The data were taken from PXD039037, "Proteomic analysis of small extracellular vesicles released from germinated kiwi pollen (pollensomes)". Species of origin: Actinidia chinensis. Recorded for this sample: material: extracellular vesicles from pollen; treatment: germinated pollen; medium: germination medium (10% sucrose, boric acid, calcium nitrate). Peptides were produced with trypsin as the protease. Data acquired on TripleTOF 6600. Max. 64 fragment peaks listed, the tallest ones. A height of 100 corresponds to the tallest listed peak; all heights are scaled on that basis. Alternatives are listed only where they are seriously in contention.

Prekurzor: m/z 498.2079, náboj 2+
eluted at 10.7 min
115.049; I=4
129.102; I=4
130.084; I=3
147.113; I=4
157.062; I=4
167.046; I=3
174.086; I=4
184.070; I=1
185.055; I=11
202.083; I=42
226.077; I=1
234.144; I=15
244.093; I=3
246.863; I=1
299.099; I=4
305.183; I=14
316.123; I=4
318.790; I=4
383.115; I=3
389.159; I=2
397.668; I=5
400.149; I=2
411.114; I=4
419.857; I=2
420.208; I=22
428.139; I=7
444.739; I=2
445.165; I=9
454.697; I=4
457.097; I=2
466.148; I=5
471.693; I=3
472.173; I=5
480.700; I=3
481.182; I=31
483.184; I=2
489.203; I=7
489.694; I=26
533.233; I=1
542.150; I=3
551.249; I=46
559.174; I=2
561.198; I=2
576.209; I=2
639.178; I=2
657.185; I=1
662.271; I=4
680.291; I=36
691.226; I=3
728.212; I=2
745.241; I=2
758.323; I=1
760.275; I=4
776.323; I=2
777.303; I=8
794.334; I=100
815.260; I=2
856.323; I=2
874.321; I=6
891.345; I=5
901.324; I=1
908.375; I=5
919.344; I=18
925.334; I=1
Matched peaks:
y1 147.11
y2 234.14
y3 305.18
y4 420.21
y5 551.25
y6 680.29
y7 794.33
y7^2 397.67
y8 908.38
y8^2 454.70
b2 202.08
b3 316.12
b4 445.17
b5 576.21
b6 691.23
y1-H2O 129.10
y1-NH3 130.08
y5-H2O 533.23
y6-H2O 662.27
y7-H2O 776.32
y7-NH3 777.30
y7-NH3^2 389.16
y8-NH3 891.35
b2-H2O 184.07
b2-NH3 185.06
b3-NH3 299.10
b4-NH3 428.14
b5-NH3 559.17
b7-NH3 745.24
a2 174.09
parent-H2O^2 489.20
parent-NH3^2 489.69
internal NE 244.09
Match: SNNEMDASK
Match probability: 99%
Modified residues: none | Monoisotopic mass: 994.4026 Da | Precursor mass error: -1.3 ppm | Share of listed intensity explained: 76% | Backbone bonds with an ion: 8 of 8 | Order taken from the database: none